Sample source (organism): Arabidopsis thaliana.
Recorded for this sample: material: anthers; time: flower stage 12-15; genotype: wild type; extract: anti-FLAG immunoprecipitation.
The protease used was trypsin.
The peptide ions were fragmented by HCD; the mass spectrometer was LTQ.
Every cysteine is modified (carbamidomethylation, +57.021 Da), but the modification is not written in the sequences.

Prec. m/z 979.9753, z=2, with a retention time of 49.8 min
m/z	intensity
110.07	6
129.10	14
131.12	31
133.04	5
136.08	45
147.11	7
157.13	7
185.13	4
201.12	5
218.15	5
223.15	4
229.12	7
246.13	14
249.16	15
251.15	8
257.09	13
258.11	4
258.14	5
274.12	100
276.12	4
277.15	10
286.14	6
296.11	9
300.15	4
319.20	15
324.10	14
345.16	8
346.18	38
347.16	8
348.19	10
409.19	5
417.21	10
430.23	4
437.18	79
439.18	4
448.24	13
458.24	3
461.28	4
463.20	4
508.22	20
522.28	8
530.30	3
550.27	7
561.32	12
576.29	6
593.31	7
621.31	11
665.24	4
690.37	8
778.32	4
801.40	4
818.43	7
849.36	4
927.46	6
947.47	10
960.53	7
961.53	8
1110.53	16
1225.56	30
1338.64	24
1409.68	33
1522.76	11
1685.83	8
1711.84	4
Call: LCYIALDYEQELETAK - 0.99
Modifications: only the fixed ones | Monoisotopic mass: 1957.9343 Da | Precursor mass error: +0.9 ppm | Backbone bonds with an ion: 14 of 15 | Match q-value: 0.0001 | Order not shown by the fragments: L1-C2
Matched peaks:
110.07	6	?
129.10	14	y1-H2O
131.12	31	?
133.04	5	imm(C(cam))
136.08	45	imm(Y)
147.11	7	y1
157.13	7	IA-CO internal
185.13	4	IA internal
201.12	5	y2-NH3
218.15	5	y2
223.15	4	?
229.12	7	LD internal
246.13	14	a2
249.16	15	YI-CO internal
251.15	8	?
257.09	13	?
258.11	4	EQ internal
258.14	5	?
274.12	100	b2
276.12	4	?
277.15	10	YI internal
286.14	6	?
296.11	9	CY-CO internal
300.15	4	ALD internal
319.20	15	y3
324.10	14	CY internal
345.16	8	?
346.18	38	?
347.16	8	?
348.19	10	YIA internal
409.19	5	a3
417.21	10	?
430.23	4	y4-H2O
437.18	79	b3
439.18	4	?
448.24	13	y4
458.24	3	?
461.28	4	YIAL internal
463.20	4	?
508.22	20	CYIA internal
522.28	8	a4
530.30	3	?
550.27	7	b4
561.32	12	y5
576.29	6	?
593.31	7	a5
621.31	11	b5
665.24	4	?
690.37	8	y6
778.32	4	?
801.40	4	y7-NH3
818.43	7	y7
849.36	4	?
927.46	6	?
947.47	10	y8
960.53	7	?
961.53	8	?
1110.53	16	y9
1225.56	30	y10
1338.64	24	y11
1409.68	33	y12
1522.76	11	y13
1685.83	8	y14
1711.84	4	?